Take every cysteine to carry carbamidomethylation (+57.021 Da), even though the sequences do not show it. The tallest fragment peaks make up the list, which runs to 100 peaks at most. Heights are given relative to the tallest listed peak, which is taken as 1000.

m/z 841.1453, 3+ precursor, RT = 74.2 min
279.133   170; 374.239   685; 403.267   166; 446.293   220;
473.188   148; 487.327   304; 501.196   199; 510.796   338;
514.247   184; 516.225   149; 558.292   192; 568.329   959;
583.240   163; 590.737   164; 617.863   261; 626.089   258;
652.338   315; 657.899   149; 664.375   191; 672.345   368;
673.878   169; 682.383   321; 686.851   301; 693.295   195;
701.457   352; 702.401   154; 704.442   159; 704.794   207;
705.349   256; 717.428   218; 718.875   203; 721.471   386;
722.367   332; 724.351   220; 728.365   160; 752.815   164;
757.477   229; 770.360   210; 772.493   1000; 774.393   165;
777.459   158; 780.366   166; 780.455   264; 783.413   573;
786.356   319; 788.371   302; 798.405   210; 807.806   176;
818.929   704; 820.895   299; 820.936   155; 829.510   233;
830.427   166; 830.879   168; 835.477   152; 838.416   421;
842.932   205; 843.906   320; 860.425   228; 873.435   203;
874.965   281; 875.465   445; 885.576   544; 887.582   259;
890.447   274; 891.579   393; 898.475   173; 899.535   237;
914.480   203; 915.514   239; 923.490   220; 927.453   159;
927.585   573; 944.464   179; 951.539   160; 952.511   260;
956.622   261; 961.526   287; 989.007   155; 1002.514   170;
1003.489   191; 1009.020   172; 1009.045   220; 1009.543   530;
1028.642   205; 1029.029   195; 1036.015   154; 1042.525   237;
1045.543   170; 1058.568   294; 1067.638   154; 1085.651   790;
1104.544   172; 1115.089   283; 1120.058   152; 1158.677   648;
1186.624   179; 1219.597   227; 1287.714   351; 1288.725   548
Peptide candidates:
- QRPLLIVAEDVESDALATLILNK 99%
PTMs: none
Calculated monoisotopic mass: 2520.4163 Da
Mass error: -0.9 ppm
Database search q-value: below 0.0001
Observed mass: 2520.414 Da
Order not shown by the fragments: Q1-I6, V7-A8, E9-D10, S13-D14, L21-K23
Annotation:
374.24	y3
446.29	b8++
473.19	int. EDVE
487.33	y4
568.33	b10++
617.86	b11++
673.88	b12-NH3++
682.38	b12++
701.46	y6
704.44	b6-NH3
721.47	b6
772.49	y7
783.41	b14++
818.93	b15++
835.48	precursor-NH3+++
842.93	y16-NH3++
875.47	b16++
885.58	y8
891.58	b8
952.51	b18-H2O++
956.62	y9
961.53	b18++
1009.05	b19-H2O++
1009.54	b19-NH3++
1158.68	y11
1287.71	y12
1288.73	y12 isotope

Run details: This one is from Arabidopsis thaliana. Sample details: extract: IgG bead affinity purification, in-gel tryptic digest. The protease here was trypsin. Measured on maXis.